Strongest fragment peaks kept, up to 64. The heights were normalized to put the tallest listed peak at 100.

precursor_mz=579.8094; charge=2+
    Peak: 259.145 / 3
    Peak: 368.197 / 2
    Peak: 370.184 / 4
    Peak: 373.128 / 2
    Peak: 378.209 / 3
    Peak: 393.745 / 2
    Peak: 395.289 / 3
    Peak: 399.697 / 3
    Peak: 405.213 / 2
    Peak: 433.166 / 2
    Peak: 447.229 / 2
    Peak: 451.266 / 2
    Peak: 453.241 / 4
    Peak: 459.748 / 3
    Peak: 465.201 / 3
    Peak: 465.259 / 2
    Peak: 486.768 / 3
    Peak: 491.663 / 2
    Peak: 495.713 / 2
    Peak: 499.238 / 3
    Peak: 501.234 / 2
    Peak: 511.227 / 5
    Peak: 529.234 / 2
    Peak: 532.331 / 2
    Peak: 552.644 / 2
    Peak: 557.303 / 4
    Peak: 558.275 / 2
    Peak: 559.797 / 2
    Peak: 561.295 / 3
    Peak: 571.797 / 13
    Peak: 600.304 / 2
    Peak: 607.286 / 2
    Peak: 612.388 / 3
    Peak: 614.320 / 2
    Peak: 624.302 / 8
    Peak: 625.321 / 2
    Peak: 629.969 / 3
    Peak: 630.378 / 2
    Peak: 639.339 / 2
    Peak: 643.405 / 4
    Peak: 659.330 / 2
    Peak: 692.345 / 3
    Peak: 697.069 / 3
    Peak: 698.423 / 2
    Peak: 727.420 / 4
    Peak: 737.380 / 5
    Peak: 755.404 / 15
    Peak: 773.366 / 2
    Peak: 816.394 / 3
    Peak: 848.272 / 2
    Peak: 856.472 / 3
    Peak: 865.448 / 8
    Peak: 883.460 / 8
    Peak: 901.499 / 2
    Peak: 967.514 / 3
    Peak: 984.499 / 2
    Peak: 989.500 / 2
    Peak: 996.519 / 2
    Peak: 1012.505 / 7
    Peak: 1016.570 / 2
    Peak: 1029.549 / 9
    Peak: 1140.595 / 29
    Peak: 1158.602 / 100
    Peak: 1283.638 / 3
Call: EQDRLLQEK
ID confidence: 99%
Mods: none | Mass error: +0.2 ppm | Matched intensity: 54% | Protein's organism: Mus musculus | Neutral mass: 1157.604 Da
Peak assignments: b3 at 373.13, b6++ at 378.21, y6++ at 393.75, y7++ at 451.27, b4-H2O at 511.23, b4 at 529.23, b5-H2O at 624.30, y5 at 630.38, b6-H2O at 737.38, b6 at 755.40, b7-H2O at 865.45, b7 at 883.46, y7 at 901.50, b8 at 1012.51, y8 at 1029.55, parent at 1158.60

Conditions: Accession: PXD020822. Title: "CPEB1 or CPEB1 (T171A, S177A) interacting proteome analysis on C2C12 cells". Sample origin: Mus musculus. The study asks whether the RNA-binding protein CPEB1 interacts with the translation machinery and whether this depends on its phosphorylation. C2C12 myoblasts were transfected with mVenus-tagged wild-type CPEB1 or a phospho-dead mutant (T171A, S177A). Lysates were immunoprecipitated with an mVenus antibody or control IgG, and the precipitates were analysed by mass spectrometry to identify interacting proteins. Sample details: strain: C2C12; material: myoblast cells; treatment: mVenus antibody immunoprecipitation; time: 48 hours after transfection; medium: DMEM with 10% fetal bovine serum. Proteins were cut into peptides with trypsin. The spectra were recorded on timsTOF Pro.